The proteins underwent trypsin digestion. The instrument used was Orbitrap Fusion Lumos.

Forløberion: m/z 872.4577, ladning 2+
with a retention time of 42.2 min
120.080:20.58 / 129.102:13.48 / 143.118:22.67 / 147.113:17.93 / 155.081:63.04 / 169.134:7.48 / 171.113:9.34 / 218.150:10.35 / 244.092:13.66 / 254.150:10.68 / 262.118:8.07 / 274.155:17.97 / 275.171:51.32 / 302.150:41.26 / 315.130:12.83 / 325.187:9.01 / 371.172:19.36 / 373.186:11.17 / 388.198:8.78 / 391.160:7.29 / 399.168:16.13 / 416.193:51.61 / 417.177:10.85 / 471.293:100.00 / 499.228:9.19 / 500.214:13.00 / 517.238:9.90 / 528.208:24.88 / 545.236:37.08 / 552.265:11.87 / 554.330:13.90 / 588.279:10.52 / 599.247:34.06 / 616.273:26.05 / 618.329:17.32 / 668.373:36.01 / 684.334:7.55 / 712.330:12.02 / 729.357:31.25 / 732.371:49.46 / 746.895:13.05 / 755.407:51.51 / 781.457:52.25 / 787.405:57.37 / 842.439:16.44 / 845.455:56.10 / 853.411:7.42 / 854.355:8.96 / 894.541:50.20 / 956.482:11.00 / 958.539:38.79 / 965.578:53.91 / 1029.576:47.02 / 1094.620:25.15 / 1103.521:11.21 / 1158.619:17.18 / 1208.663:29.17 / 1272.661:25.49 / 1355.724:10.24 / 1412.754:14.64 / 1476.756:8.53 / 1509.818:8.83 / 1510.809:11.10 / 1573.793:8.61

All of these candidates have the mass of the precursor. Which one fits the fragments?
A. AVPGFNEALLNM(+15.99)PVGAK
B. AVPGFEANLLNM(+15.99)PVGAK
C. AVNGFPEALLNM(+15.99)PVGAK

A - AVPGFNEALLNM(+15.99)PVGAK.

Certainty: 99%
Annotated peaks: 120.080 (imm. F); 129.102 (y1-H2O+); 143.118 (a2+); 147.113 (y1+); 171.113 (b2+); 218.150 (y2+); 254.150 (internal-VPG); 275.171 (y3+); 302.150 (internal-PGF); 315.130 (internal-NEA); 325.187 (b4+); 391.160 (internal-FNE); 416.193 (internal-PGFN); 471.293 (y5+); 545.236 (internal-PGFNE); 554.330 (y6-CH4SO+); 616.273 (internal-PGFNEA); 618.329 (y6+); 668.373 (y7-CH4SO+); 732.371 (y7+); 755.407 (y15-CH4SO++); 781.457 (y8-CH4SO+); 787.405 (y15++); 845.455 (y8+); 894.541 (y9-CH4SO+); 958.539 (y9+); 965.578 (y10-CH4SO+); 1029.576 (y10+); 1094.620 (y11-CH4SO+); 1158.619 (y11+); 1208.663 (y12-CH4SO+); 1272.661 (y12+); 1355.724 (y13-CH4SO+); 1412.754 (y14-CH4SO+); 1476.756 (y14+); 1573.793 (y15+)